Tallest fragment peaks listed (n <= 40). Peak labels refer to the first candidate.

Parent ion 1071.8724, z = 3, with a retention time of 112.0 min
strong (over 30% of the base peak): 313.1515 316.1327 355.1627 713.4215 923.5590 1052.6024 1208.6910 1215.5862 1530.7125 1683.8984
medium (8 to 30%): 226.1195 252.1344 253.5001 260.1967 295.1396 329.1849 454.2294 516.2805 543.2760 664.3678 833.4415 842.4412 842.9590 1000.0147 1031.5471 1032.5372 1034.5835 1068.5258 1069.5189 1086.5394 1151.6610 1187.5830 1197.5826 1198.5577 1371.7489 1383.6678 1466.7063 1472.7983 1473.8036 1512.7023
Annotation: {"226.12": "b2-H2O", "260.20": "y2", "295.14": "PNT-H2O internal", "313.15": "PNT internal", "316.13": "PAM(ox) internal", "329.18": "LTN internal", "355.16": "b3-H2O", "454.23": "PQEV internal", "543.28": "b5", "664.37": "PLPQEV internal", "713.42": "y6", "833.44": "y15-H2O²⁺", "842.44": "y15²⁺", "923.56": "y8", "1000.01": "y18²⁺", "1034.58": "y9-H2O", "1052.60": "y9", "1068.53": "b11-H2O", "1069.52": "b11-NH3", "1086.54": "b11", "1151.66": "y10", "1187.58": "a12", "1197.58": "b12-H2O", "1198.56": "b12-NH3", "1208.69": "y11", "1215.59": "b12", "1371.75": "y12", "1383.67": "b14", "1466.71": "b15-CH4SO", "1472.80": "y13", "1473.80": "y13 M+1", "1512.70": "b15-H2O", "1530.71": "b15", "1683.90": "y15"}
First choice: KDEGLTNGGTLEPAM(ox)PNTYGVEPLPQEVLK (prob. 90%)
Chemical formula: C140H225N35O49S
Calculated monoisotopic mass: 3212.5911 Da
Mass error: +1.3 ppm
Share of listed intensity explained: 92%
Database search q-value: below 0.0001
Protein: DNA replication licensing factor MCM2 (Mcm2, P97310)
Protein positions: 692-721
Taxon: Mus musculus
Observed mass: 3212.595 Da
Residues the ladder does not order: K1-L5, T6-L11, P13-A14, P16-N17, P23-L24, P25-V28, L29-K30

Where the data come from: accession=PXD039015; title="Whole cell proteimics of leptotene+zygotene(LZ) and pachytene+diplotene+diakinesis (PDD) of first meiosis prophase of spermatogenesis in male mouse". The sample under study is from Mus musculus. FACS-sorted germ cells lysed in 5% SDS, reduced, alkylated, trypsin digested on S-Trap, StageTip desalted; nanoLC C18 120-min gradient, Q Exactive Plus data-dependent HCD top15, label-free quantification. Protein cleavage by trypsin. Spectra from Q Exactive Plus, fragmentation method HCD.